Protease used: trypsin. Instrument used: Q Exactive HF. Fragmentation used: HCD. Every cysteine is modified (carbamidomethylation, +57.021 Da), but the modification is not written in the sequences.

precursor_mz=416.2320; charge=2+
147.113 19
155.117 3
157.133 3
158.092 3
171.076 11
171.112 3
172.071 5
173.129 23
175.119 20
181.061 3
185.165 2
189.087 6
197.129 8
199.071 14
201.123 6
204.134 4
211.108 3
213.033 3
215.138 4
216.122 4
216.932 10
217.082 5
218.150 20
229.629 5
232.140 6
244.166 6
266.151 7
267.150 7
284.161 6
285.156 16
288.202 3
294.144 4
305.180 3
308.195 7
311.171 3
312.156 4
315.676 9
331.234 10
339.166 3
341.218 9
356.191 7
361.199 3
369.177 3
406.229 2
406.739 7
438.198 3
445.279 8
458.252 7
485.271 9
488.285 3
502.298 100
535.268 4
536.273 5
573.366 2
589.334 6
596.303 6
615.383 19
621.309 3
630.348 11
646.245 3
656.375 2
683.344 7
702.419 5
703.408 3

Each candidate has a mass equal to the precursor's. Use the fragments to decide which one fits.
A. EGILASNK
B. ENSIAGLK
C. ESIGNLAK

Option C, ESIGNLAK. A count of matched b and y ions gives 2 for A, 2 for B and 9 for C.

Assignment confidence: confident, 99%
Labelled peaks: 147.113: y1, 171.112: IG internal, 172.071: GN internal, 189.087: a2, 199.071: b2-H2O, 201.123: y2-NH3, 217.082: b2, 218.150: y2, 285.156: IGN internal, 308.195: y6++, 312.156: b3-H2O, 331.234: y3, 356.191: GNLA internal, 369.177: b4-H2O, 445.279: y4, 485.271: y5-NH3, 502.298: y5, 596.303: b6-H2O, 615.383: y6, 702.419: y7